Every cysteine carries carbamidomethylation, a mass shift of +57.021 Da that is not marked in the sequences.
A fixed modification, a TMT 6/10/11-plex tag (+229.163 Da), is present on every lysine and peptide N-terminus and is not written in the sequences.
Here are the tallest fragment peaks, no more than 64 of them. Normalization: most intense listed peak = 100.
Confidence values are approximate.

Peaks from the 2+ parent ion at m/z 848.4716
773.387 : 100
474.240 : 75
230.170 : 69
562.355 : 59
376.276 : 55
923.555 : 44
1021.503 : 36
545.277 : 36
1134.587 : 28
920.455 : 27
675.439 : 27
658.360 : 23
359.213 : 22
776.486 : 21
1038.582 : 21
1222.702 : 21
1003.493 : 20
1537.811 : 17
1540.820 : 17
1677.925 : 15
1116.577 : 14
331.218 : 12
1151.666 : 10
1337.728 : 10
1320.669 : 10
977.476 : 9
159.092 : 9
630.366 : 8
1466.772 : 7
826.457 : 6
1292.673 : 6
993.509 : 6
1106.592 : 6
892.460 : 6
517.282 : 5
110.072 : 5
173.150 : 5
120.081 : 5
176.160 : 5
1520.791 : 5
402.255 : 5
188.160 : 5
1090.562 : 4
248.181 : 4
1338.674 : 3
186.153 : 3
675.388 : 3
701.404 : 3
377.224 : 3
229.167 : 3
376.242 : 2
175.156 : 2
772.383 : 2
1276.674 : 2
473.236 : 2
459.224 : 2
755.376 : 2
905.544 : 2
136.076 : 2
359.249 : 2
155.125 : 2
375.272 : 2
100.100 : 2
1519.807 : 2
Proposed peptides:
1. EDALDFTLWK (99%)
Backbone bonds with an ion: 9 of 9
Source protein: Cysteine--tRNA ligase (cysS, Q932G0)
Observed mass: 1694.929 Da
Assignments: 376.276 is y1 | 562.355 is y2 | 675.439 is y3 | 776.486 is y4 | 923.555 is y5 | 1038.582 is y6 | 1151.666 is y7 | 1222.702 is y8 | 1337.728 is y9 | 359.213 is b1 | 474.240 is b2 | 545.277 is b3 | 658.360 is b4 | 773.387 is b5 | 920.455 is b6 | 1021.503 is b7 | 1134.587 is b8 | 1320.669 is b9 | 359.249 is y1-NH3 | 905.544 is y5-H2O | 755.376 is b5-H2O | 1003.493 is b7-H2O | 1116.577 is b8-H2O | 331.218 is a1 | 517.282 is a3 | 630.366 is a4 | 892.460 is a6 | 993.509 is a7 | 1106.592 is a8 | 1292.673 is a9 | 120.081 is immonium F | 159.092 is immonium W | 230.170 is cleaved tag

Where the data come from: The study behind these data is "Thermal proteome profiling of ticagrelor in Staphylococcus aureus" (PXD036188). The material is from Staphylococcus aureus. Conditions of this sample: tmt mix: ticagrelor doses and temperatures (2D thermal proteome profiling). Protease: trypsin. Note that the instrument was Q Exactive.